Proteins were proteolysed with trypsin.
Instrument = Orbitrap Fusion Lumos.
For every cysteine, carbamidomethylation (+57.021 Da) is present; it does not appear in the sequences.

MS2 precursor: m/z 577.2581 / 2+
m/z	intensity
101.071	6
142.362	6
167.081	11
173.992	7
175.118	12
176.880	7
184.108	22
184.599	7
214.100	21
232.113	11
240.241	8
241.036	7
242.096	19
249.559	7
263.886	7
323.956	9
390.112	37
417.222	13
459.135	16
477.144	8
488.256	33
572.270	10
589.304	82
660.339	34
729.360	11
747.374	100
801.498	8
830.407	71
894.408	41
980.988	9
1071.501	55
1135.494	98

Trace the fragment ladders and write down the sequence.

Precursor m/z 577.2581, charge 2+, neutral mass 1152.502 Da.

y series, C-terminal end first, starting from the mass of water plus a proton (19.018):
y1 175.118: +156.100 = R
y3 417.222: +242.104 = perhaps N + Q (order unknown)
y4 488.256: +71.034 = A
y5 589.304: +101.048 = T
y6 660.339: +71.035 = A
y7 747.374: +87.035 = S
y8 894.408: +147.034 = M(+15.99)
Last y -> MH+ (whole peptide): 259.10 = perhaps C(+57.02) + V, or M + Q (order unknown)

What the steps support is <gap 259.10>M(ox)SATA<gap 242.104>R; they leave the rest open.

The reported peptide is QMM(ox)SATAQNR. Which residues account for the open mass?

- QM: calculated 259.099, observed 259.10
- QN: calculated 242.102, observed 242.104
Total: 1152.502 Da calculated, 1152.502 Da from the precursor.

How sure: confident, 99%
Matched peaks:
175.118 → y1
417.222 → y3
488.256 → y4
589.304 → y5
660.339 → y6
747.374 → y7
894.408 → y8
729.360 → y7-18
830.407 → y8-64
242.096 → b2-18
390.112 → b3-17
477.144 → b4-17
101.071 → a1
232.113 → a2